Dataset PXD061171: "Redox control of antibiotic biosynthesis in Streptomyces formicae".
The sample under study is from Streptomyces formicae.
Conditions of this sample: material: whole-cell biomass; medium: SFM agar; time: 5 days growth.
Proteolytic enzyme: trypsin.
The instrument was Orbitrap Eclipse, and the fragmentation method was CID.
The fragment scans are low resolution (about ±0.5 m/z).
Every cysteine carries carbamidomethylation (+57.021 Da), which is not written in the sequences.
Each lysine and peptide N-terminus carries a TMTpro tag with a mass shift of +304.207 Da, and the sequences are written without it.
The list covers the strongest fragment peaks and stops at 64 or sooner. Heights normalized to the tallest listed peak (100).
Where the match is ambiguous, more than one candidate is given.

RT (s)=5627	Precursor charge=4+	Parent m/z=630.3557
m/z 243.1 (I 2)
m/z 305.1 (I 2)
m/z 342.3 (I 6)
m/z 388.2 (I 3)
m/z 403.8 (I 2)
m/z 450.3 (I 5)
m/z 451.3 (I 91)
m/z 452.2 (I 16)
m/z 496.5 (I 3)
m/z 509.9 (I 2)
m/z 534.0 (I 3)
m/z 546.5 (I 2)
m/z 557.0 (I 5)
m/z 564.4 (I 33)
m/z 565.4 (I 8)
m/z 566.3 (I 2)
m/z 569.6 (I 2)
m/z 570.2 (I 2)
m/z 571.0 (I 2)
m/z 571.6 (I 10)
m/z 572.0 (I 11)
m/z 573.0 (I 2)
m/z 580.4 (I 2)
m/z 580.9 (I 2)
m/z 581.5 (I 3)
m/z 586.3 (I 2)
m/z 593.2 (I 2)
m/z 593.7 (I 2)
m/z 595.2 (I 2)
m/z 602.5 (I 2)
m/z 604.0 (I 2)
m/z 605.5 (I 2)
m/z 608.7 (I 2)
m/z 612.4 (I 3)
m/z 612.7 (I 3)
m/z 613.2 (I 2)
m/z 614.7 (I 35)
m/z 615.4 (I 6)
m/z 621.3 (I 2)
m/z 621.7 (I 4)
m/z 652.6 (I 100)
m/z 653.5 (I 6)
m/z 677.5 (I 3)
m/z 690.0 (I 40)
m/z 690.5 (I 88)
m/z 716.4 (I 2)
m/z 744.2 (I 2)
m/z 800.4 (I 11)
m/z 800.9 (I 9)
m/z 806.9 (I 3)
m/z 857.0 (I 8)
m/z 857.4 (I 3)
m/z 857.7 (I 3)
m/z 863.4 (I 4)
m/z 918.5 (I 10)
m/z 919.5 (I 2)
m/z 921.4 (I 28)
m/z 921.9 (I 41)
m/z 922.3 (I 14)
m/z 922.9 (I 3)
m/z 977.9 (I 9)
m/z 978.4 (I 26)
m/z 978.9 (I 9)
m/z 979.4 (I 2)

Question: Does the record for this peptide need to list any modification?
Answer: No.

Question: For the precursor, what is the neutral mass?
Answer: 2517.394 Da, from (m/z − 1.00728) × 4.

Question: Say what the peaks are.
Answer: y1 +K = 451.3; y2 +L = 564.4; y3 +L = 677.5; y7^2+ = 581.5; b10^2+ = 800.4; b11^2+ +L = 857.0; b12^2+ +E = 921.9; b13^2+ +L = 978.4; y1 isotope = 452.2; y2 isotope = 565.4

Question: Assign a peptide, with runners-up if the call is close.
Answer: SCFYRPQNELLELLK
Chance of being right: 99%
Close rivals: none found

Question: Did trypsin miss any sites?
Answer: Zero missed sites.

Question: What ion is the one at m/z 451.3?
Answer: What appears at m/z 451.3 is y1, namely the last residue (K), charge 1+.

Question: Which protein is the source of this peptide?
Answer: Radical SAM domain protein (KY5_6968c, A0A291QKE9), residues 361 to 375.